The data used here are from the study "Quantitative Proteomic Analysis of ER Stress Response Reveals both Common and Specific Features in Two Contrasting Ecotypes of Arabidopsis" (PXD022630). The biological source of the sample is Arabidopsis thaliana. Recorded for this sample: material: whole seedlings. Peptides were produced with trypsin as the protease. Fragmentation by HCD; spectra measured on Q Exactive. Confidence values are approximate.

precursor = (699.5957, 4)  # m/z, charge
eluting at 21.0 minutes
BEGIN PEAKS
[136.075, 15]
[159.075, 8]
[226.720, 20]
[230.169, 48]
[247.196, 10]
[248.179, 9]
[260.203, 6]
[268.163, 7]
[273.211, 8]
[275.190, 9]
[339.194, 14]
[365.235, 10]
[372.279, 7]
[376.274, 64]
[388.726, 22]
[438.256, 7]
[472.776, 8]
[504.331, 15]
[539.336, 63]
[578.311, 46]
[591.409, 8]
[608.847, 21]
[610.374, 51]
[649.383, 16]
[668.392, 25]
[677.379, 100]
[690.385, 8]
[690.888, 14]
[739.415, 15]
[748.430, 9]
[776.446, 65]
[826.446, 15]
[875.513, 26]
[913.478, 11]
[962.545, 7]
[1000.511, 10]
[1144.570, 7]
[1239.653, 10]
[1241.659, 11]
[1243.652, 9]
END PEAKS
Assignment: [+229.1629]-AYNVVVSAEGSNSGSGSSSSEAYK[+229.1629] 0.99
PTMs: a TMT 6/10/11-plex tag on the N-terminus and a TMT 6/10/11-plex tag on K24
Elemental formula: C112[13C]8H189N29[15N]2O45
Monoisotopic mass: 2794.3663 Da
Mass error: -4.5 ppm
Matched intensity: 69%
Bond coverage: 13 of 23
Observed mass: 2794.354 Da
Peaks accounted for: 136.08 = imm(Y), 159.08 = internal SA, 230.17 = tag ion, 273.21 = a1, 376.27 = y1, 539.34 = y2, 578.31 = b3, 610.37 = y3, 649.38 = a4, 677.38 = b4, 739.42 = y4, 776.45 = b5, 826.45 = y5, 875.51 = b6, 913.48 = y6, 962.55 = b7, 1000.51 = y7, 1144.57 = y9